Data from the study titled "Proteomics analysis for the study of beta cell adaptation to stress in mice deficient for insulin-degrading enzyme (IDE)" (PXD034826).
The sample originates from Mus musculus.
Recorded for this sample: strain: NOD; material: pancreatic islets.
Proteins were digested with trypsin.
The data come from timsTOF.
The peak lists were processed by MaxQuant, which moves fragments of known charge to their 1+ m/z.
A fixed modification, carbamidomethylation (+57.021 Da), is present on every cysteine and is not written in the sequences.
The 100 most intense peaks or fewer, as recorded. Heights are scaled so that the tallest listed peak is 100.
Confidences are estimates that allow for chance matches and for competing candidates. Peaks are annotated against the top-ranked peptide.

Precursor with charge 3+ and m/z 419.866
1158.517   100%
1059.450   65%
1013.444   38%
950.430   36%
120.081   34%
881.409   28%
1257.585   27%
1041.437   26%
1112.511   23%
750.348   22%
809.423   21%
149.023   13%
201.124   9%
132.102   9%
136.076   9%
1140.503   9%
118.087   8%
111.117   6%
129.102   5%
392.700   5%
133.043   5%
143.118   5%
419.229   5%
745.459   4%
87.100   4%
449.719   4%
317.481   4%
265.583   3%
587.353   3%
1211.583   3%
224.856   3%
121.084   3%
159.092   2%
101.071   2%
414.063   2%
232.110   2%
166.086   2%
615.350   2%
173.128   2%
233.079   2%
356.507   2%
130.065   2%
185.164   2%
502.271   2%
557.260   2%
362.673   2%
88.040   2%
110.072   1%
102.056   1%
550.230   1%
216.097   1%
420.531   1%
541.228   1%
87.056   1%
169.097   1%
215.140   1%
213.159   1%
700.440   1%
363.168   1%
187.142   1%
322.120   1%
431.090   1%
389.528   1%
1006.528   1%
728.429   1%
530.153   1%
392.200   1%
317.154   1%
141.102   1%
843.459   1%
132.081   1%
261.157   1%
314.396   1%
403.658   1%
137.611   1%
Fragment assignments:
* 1158.52 = y9
* 201.12 = b2 +VT
* 129.10 = y1-H2O
* 1140.50 = y9-H2O
* 173.13 = a2
* 1257.59 = parent
* 87.06 = imm N
* 102.06 = imm E
* 120.08 = imm F
* 136.08 = imm Y
* 121.08 = imm F M+1
Assignment: VTNPMEYEFK
Est. probability: 45%
Close rivals: none close
Observed mass: 1256.576 Da